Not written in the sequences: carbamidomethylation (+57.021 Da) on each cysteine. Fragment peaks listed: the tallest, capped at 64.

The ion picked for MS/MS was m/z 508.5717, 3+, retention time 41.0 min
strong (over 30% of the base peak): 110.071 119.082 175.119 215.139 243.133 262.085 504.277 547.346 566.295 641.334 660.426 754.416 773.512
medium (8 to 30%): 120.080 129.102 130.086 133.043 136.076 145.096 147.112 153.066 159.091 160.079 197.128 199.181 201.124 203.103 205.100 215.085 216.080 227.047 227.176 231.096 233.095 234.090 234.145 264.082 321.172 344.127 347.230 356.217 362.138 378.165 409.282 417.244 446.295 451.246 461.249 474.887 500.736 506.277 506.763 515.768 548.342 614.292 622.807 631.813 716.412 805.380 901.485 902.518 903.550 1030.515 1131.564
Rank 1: TCMTEFLHSLER [0.99]
Mods: only the fixed ones
Monoisotopic mass: 1522.6908 Da
Error: +1.6 ppm
Backbone bonds with an ion: 10 of 11
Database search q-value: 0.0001
Order taken from the database: L10-E11
Matched peaks: y5 641.334; y4 504.277; y9^2 566.295; b2 262.085; y1 175.119; H immonium 110.071; y6 754.416; F immonium 120.080; y5^2 321.172; y10^2 631.813; y7 901.485; y8^2 515.768; internal TEF 378.165; a2 234.090; y7^2 451.246; y8-H2O^2 506.763; internal MTE-H2O 344.127; y10-H2O^2 622.807; y9 1131.564; internal MTE 362.138; y3 417.244; C(cam) immonium 133.043; y11^3 474.887
Probably mixed in: LEILTVLSK, charge 2, m/z 508.32; its peaks: y1 147.112; y2 234.145; b2 243.133; y3 347.230; b3 356.217; y4 446.295; y5 547.346; y6 660.426; y7 773.512

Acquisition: In terms of species, the sample is from Mus musculus. Experimental condition: strain: B16F10; material: cells; genotype: stable expression of TurboID-MFN2; extract: streptavidin pull-down of biotinylated proteins. Digest: trypsin. The mass spectrometer used was Q Exactive, with HCD as the fragmentation method.